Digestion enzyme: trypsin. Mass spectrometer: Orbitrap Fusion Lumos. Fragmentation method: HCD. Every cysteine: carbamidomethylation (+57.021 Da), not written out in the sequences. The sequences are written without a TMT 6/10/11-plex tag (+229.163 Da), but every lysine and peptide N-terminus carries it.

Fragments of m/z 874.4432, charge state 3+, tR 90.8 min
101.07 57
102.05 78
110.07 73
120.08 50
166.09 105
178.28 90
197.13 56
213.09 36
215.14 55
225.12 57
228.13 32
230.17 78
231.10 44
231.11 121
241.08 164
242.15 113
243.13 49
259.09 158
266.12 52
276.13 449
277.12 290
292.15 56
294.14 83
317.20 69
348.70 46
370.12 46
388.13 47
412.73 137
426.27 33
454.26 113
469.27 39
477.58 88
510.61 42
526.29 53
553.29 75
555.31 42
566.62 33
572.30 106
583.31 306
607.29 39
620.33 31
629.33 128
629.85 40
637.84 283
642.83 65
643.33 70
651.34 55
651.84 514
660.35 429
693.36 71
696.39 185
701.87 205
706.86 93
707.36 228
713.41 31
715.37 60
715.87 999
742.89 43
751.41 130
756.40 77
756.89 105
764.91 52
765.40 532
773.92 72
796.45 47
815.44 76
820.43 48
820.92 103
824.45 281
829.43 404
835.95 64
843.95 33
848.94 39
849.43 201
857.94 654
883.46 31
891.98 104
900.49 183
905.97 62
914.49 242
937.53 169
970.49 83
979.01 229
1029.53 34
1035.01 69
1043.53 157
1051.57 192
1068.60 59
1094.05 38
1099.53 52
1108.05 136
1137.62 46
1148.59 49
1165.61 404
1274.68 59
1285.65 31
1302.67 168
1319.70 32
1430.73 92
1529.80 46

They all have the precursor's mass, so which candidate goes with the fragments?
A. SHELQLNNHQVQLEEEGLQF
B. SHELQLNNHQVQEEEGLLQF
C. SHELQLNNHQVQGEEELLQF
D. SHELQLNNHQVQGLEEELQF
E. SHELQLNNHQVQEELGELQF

Option D: SHELQLNNHQVQGLEEELQF. Totals of matched b and y ions: 23 for A, 23 for B, 24 for C, 27 for D and 24 for E.

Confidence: firm
Matched peaks: 166.09: y1, 294.14: y2, 317.20: b1, 454.26: b2, 583.31: b3, 292.15: b3 2+, 696.39: b4, 348.70: b4 2+, 824.45: b5, 412.73: b5 2+, 937.53: b6, 469.27: b6 2+, 1051.57: b7, 526.29: b7 2+, 1165.61: b8, 1302.67: b9, 651.84: b9 2+, 1430.73: b10, 715.87: b10 2+, 1529.80: b11, 765.40: b11 2+, 829.43: b12 2+, 857.94: b13 2+, 914.49: b14 2+, 979.01: b15 2+, 1043.53: b16 2+, 1108.05: b17 2+, 276.13: y2-H2O, 277.12: y2-NH3, 1148.59: b8-NH3, 1285.65: b9-NH3, 642.83: b9-H2O 2+, 643.33: b9-NH3 2+, 706.86: b10-H2O 2+, 707.36: b10-NH3 2+, 756.40: b11-H2O 2+, 756.89: b11-NH3 2+, 820.43: b12-H2O 2+, 820.92: b12-NH3 2+, 848.94: b13-H2O 2+, 849.43: b13-NH3 2+, 905.97: b14-NH3 2+, 970.49: b15-NH3 2+, 1035.01: b16-NH3 2+, 1099.53: b17-NH3 2+, 426.27: a2, 555.31: a3, 796.45: a5, 1137.62: a8, 1274.68: a9, 215.14: internal EL-CO, 225.12: internal EL-H2O, 228.13: internal LN, 231.10: internal EE-CO, 241.08: internal EE-H2O, 242.15: internal LQ, 243.13: internal EL, 259.09: internal EE, 266.12: internal HQ, 370.12: internal EEE-H2O, 388.13: internal EEE, 101.07: imm. Q, 102.05: imm. E, 110.07: imm. H, 120.08: imm. F, 230.17: tag ion